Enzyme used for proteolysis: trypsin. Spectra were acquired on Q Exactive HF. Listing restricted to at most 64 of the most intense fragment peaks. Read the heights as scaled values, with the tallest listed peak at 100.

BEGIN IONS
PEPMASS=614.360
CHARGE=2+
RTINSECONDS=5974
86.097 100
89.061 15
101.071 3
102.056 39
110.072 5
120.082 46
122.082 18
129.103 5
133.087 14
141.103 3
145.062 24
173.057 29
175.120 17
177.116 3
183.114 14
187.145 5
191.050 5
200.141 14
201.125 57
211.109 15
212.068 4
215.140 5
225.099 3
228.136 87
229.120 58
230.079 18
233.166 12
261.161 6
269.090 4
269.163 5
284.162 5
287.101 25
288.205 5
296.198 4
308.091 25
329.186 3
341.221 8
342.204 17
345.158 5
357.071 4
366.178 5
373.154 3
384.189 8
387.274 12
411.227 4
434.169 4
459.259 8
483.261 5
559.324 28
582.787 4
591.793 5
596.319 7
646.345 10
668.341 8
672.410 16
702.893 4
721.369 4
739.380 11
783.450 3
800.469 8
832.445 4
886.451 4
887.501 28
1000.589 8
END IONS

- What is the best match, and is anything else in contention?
  INISQLGDVLR (firm)

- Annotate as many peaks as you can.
  86.10 -> imm L/I | 101.07 -> imm Q | 175.12 -> y1 | 200.14 -> a2 | 211.11 -> b2-NH3 | 228.14 -> b2 | 288.21 -> y2 | 329.19 -> internal ISQ | 341.22 -> b3 | 387.27 -> y3 | 411.23 -> b4-NH3 | 559.32 -> y5 | 672.41 -> y6 | 800.47 -> y7 | 887.50 -> y8 | 1000.59 -> y9

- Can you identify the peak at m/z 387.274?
  m/z 387.274 is identified as y3, representing the last 3 residues (VLR), charge 1+.

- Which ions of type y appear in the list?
  y1, y2, y3, y5, y6, y7, y8 and y9.